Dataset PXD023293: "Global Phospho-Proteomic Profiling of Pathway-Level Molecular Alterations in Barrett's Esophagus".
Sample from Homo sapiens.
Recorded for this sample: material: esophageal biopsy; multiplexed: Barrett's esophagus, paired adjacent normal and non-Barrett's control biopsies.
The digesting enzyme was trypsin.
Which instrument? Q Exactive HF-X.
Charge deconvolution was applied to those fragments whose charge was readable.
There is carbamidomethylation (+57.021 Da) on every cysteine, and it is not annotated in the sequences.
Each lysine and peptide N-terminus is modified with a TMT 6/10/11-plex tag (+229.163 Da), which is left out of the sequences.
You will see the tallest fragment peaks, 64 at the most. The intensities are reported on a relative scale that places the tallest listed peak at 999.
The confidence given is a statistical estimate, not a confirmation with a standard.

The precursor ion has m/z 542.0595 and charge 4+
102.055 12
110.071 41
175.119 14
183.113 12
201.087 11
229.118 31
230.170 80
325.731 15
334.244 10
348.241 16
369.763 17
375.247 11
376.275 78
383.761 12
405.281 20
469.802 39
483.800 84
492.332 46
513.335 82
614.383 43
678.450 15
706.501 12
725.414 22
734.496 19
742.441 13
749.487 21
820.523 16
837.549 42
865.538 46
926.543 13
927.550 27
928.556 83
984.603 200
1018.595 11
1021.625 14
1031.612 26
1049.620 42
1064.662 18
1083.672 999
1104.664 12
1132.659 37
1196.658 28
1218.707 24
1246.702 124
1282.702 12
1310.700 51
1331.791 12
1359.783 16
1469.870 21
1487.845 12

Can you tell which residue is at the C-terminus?
Lysine (K)

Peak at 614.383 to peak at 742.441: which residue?
Between the peaks lies a gap of 128.058, matching glutamine (Q), for which the residue mass is 128.059.

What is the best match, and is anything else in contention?
FKMPSM[+15.9949]NIQTHK
Conf.: near certain

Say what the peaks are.
H immonium 110.071
intact tag 230.170
y1 376.275
y2 513.335
y3 614.383
a2 706.501
y4-NH3 725.414
b2 734.496
y4 742.441
a3 837.549
b3 865.538
a5 1021.625
b5-H2O 1031.612
b5 1049.620
b6-CH4SO 1132.659
b6 1196.658
b7-CH4SO 1246.702
a7 1282.702
b7 1310.700
b8-CH4SO 1359.783
b9-CH4SO 1487.845

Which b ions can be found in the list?
b2, b3, b5, b6 and b7.